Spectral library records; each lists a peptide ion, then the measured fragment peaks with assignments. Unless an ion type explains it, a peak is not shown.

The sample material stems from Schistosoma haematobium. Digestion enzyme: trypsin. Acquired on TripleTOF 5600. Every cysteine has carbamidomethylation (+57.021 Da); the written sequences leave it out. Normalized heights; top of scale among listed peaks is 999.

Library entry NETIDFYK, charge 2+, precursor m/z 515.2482
    (102.056, 97) [E immonium]
    (120.080, 134) [F immonium]
    (129.102, 223) [y1-H2O]
    (130.086, 105) [y1-NH3]
    (136.077, 174) [Y immonium]
    (147.111, 149) [y1]
    (216.095, 343) [a2]
    (226.079, 142) [b2-H2O]
    (227.062, 105) [b2-NH3]
    (244.094, 253) [b2]
    (310.176, 509) [y2]
    (330.166, 142) [internal-TID]
    (345.137, 92) [b3]
    (457.253, 261) [y3]
    (477.234, 97) [internal-TIDF]
    (554.264, 94) [y4-H2O]
    (572.275, 469) [y4]
    (685.359, 410) [y5]
    (786.414, 999) [y6]
Probability correct: 99%

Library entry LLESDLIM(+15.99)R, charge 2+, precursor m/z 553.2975
    (175.116, 104) [y1]
    (199.181, 511) [a2]
    (227.175, 380) [b2]
    (322.154, 135) [y2]
    (435.241, 168) [y3]
    (544.293, 110) [precursor-H2O^2+]
    (548.327, 231) [y4]
    (645.327, 117) [y5-H2O]
    (663.346, 228) [y5]
    (686.377, 288) [y6-CH4SO]
    (750.383, 636) [y6]
    (815.426, 999) [y7-CH4SO]
    (861.399, 124) [y7-H2O]
    (879.421, 840) [y7]
    (974.483, 137) [y8-H2O]
    (992.505, 173) [y8]
    (1105.588, 422) [precursor]
Probability correct: 99%

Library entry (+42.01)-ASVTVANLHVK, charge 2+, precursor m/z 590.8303
    (110.071, 86) [H immonium]
    (129.102, 50) [y1-H2O]
    (147.111, 45) [y1]
    (173.127, 80) [internal-VT-CO]
    (201.087, 85) [b2]
    (201.123, 72) [internal-VT]
    (209.138, 43) [internal-HV-CO]
    (237.134, 91) [internal-HV]
    (246.180, 58) [y2]
    (251.149, 38) [internal-LH]
    (270.144, 96) [internal-SVT-H2O]
    (272.161, 98) [a3]
    (282.144, 258) [b3-H2O]
    (288.155, 79) [internal-SVT]
    (300.155, 155) [b3]
    (365.194, 55) [internal-NLH]
    (371.228, 52) [internal-VTVA]
    (383.195, 358) [b4-H2O]
    (383.239, 176) [y3]
    (386.202, 41) [internal-TVAN]
    (401.204, 169) [b4]
    (436.230, 103) [internal-ANLH]
    (464.258, 37) [internal-NLHV]
    (482.264, 195) [b5-H2O]
    (496.325, 66) [y4]
    (500.273, 46) [b5]
    (571.305, 38) [b6]
    (610.369, 168) [y5]
    (681.405, 663) [y6]
    (780.473, 459) [y7]
    (864.499, 48) [y8-NH3]
    (881.524, 999) [y8]
    (980.594, 94) [y9]
    (1034.581, 35) [b10]
    (1067.625, 47) [y10]
    (1180.674, 564) [precursor]
Probability correct: 90%

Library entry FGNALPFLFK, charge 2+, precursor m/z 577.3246
    (120.080, 530) [F immonium]
    (129.102, 44) [y1-H2O]
    (147.111, 53) [y1]
    (177.101, 47) [a2]
    (205.096, 82) [b2]
    (233.164, 34) [internal-FL-CO]
    (243.109, 101) [internal-GNA]
    (245.128, 248) [internal-PF]
    (261.160, 40) [internal-FL]
    (276.171, 29) [y2-H2O]
    (294.180, 187) [y2]
    (299.172, 57) [internal-NAL]
    (319.141, 244) [b3]
    (358.212, 215) [internal-LPF]
    (362.182, 76) [a4]
    (390.178, 169) [b4]
    (407.268, 153) [y3]
    (475.270, 87) [y8^2+]
    (486.234, 108) [b5-NH3]
    (503.266, 68) [b5]
    (505.281, 83) [internal-PFLF]
    (554.331, 67) [y4]
    (651.391, 999) [y5]
    (764.471, 402) [y6]
    (835.512, 218) [y7]
    (949.560, 187) [y8]
    (989.558, 79) [y9-NH3]
    (1006.574, 286) [y9]
Probability correct: 99%

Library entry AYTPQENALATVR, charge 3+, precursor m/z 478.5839
    (136.074, 87) [Y immonium]
    (175.118, 31) [y1]
    (207.110, 168) [a2]
    (226.118, 88) [internal-PQ]
    (235.110, 188) [b2]
    (257.160, 44) [y2-NH3]
    (274.187, 53) [y2]
    (336.157, 149) [b3]
    (375.237, 287) [y3]
    (428.262, 65) [y4-H2O]
    (446.272, 999) [y4]
    (456.211, 31) [internal-TPQE]
    (469.208, 39) [internal-PQEN]
    (472.580, 34) [precursor-H2O^3+]
    (472.915, 39) [precursor-NH3^3+]
    (540.239, 83) [internal-PQENA]
    (543.247, 37) [b5-H2O]
    (559.356, 418) [y5]
    (630.401, 79) [y6]
    (672.301, 34) [b6-H2O]
    (690.305, 45) [b6]
    (744.435, 64) [y7]
    (786.345, 91) [b7-H2O]
    (804.349, 36) [b7]
    (857.385, 88) [b8-H2O]
    (858.359, 75) [b8-NH3]
    (873.481, 92) [y8]
    (875.390, 240) [b8]
    (988.478, 38) [b9]
    (1001.547, 47) [y9]
    (1080.564, 38) [y10-H2O]
    (1081.585, 49) [y10-NH3]
    (1098.587, 255) [y10]
    (1181.623, 36) [y11-H2O]
    (1199.641, 163) [y11]
Probability correct: 99%